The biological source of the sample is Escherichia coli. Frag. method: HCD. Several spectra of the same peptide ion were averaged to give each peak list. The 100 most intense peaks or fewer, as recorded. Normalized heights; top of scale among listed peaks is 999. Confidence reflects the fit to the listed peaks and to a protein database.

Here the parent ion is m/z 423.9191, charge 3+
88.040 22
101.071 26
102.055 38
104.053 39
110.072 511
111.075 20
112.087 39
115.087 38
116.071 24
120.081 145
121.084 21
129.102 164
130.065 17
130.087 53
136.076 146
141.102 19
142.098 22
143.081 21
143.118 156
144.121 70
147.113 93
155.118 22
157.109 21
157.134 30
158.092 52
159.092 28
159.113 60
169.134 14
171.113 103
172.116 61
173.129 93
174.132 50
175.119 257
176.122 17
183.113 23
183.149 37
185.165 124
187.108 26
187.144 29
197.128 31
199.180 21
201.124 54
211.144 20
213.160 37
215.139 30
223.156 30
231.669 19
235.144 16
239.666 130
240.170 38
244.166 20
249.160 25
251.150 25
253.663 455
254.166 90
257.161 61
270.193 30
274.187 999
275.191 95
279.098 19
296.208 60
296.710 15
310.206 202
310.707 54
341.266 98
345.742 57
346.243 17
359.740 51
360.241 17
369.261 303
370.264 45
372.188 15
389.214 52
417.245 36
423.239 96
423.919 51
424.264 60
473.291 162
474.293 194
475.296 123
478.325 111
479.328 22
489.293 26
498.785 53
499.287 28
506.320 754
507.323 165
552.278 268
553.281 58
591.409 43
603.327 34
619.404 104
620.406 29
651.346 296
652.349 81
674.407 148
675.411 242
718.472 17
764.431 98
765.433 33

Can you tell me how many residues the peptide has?
The peptide has 10 residues.

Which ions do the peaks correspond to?
175.119: y1, 274.187: y2, 389.214: y3, 552.278: y4, 651.346: y5, 764.431: y6, 270.193: b2, 369.261: b3, 506.320: b4, 253.663: b4++, 619.404: b5, 310.206: b5++, 718.472: b6, 359.740: b6++, 498.785: b8++, 157.109: y1-H2O, 158.092: y1-NH3, 257.161: y2-NH3, 372.188: y3-NH3, 489.293: b4-NH3, 341.266: a3, 478.325: a4, 591.409: a5, 423.919: p+++, 185.165: LV-CO internal, 213.160: LV internal, 223.156: HL-CO internal, 251.150: HL internal, 279.098: YD internal, 88.040: imm(D), 110.072: imm(H), 112.087: imm(R-NH3), 136.076: imm(Y), 111.075: imm(H) 13C, 176.122: y1 13C, 254.166: b4++ 13C, 275.191: y2 13C, 310.707: b5++ 13C, 360.241: b6++ 13C, 370.264: b3 13C, 479.328: a4 13C, 499.287: b8++ 13C, 507.323: b4 13C, 553.281: y4 13C, 620.406: b5 13C, 652.349: y5 13C, 765.433: y6 13C

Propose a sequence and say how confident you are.
1. RLVHLVYDVR (confidence 99%)